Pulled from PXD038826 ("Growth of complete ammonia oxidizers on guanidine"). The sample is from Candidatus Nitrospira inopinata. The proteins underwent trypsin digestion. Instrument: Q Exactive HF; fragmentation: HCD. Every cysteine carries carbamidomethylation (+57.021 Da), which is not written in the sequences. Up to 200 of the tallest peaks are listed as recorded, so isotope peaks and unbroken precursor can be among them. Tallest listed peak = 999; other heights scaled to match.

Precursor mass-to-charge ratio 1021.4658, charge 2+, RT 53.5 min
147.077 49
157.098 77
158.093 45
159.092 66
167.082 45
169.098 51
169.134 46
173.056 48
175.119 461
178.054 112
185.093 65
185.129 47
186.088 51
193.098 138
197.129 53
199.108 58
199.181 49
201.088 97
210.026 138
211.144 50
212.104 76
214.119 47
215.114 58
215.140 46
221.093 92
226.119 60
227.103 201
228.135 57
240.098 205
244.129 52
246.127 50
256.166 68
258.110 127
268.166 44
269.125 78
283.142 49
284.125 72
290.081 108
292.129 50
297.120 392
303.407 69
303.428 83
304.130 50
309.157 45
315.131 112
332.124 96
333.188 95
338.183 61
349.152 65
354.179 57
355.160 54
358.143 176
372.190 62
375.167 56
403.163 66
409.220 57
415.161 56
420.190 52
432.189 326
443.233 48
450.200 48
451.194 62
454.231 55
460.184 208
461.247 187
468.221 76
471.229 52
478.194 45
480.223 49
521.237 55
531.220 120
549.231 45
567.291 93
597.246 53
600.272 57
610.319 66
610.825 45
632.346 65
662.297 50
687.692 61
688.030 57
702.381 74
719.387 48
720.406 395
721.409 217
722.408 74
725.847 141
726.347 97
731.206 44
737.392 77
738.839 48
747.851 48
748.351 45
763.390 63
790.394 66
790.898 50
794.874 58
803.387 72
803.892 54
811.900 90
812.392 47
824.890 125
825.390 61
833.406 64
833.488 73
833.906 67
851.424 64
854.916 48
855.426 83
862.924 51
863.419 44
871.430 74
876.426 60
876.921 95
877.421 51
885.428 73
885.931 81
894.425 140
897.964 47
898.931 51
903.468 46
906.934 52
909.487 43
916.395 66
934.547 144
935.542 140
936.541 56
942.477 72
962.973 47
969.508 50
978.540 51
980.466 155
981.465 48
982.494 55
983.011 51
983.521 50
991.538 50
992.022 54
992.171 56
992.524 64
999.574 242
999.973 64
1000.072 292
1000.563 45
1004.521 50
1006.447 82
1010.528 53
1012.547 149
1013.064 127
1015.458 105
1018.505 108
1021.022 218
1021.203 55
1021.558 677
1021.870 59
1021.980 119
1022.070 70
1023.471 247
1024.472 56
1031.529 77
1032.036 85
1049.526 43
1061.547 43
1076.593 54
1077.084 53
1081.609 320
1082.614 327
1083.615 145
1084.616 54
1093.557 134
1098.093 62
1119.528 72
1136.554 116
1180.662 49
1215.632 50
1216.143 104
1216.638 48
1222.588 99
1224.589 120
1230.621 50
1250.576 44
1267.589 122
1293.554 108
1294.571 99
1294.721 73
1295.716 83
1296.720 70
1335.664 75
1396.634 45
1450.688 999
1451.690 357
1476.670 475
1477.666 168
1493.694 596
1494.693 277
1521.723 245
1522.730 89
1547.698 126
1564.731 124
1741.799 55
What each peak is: y1 +R (175.119); y3 +GT (333.188); y5 +GA (461.247); y6 +K[Carbamyl] (632.346); y7 +M (763.390); y8 +M (894.425); y9 +E (1023.471); y10 +I (1136.554); y11 +M (1267.589); y12 +E (1396.634); y13 +P (1493.694); y14 +A (1564.731); b2 +EQ (258.110); b3 +G (315.131); b4 +Y (478.194); b5 +A (549.231); y1-NH3 (158.093); y5-H2O (443.233); y8-H2O (876.426); y9-NH3 (1006.447); y10-NH3 (1119.528); y11-NH3 (1250.576); y13-NH3 (1476.670); y13-NH3^2+ (738.839); y14-NH3 (1547.698); b2-H2O (240.098); b3-H2O (297.120); b4-H2O (460.184); b5-H2O (531.220); a4 (450.200); a5 (521.237); GAG internal (186.088); GYA internal (292.129); QGY internal (349.152); PEM internal (358.143); QGYA internal (420.190); PEMI internal (471.229); PEMIE internal (600.272); y9 13C (1024.472); y13-NH3 13C (1477.666); y13 13C (1494.693)
Proposed sequence: EQGYAPEMIEMMK[Carbamyl]GAGTR
Confidence in the match: highly likely, 90%
Modifications: carbamylation on K13 | Theoretical neutral mass: 2040.9067 Da | Precursor mass error: +5.1 ppm | Taxon: Candidatus Nitrospira | Precursor neutral mass: 2040.917 Da | Stretches of unproven order: E1-Q2, G14-A15, G16-T17